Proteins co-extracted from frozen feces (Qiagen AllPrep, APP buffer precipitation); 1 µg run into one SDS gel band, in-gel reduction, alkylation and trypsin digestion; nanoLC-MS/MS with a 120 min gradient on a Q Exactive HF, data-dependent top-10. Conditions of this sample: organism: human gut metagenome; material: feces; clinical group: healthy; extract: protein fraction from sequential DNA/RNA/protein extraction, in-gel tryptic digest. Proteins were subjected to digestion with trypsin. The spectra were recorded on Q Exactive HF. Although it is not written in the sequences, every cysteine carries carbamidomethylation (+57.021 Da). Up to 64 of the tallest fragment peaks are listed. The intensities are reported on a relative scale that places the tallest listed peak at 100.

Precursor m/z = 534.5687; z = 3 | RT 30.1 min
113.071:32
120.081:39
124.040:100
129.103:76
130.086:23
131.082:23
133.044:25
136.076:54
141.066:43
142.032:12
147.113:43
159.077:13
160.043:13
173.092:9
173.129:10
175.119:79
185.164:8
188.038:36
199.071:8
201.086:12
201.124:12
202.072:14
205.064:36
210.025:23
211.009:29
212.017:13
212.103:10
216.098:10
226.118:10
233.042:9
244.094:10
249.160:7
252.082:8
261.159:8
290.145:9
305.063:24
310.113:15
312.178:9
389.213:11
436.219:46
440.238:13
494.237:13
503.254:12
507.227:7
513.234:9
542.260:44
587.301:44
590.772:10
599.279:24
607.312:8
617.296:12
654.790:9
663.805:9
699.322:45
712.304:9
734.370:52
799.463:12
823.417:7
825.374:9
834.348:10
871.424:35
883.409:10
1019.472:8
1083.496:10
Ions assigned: 175.119: y1, 734.370: y5, 436.219: y6++, 699.322: y11++, 542.260: y8++, 587.301: y4, 141.066: b2-CH4SO, 120.081: imm(F), 205.064: b2, 871.424: y6, 599.279: y9++, 440.238: y3, 1083.496: y8, 590.772: y9-NH3++, 212.103: b3-CH4SO, 312.178: y2, 513.234: precursor-CH4SO+++, 663.805: y10++, 654.790: y10-H2O++
Possible identities:
1. GM[Oxidation]AENPDHFFQHR - 99%
Mods: oxidation on M2 | Molecular formula: C69H96N22O21S | Intensity explained: 41% | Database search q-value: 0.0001 | Measured neutral mass: 1600.684 Da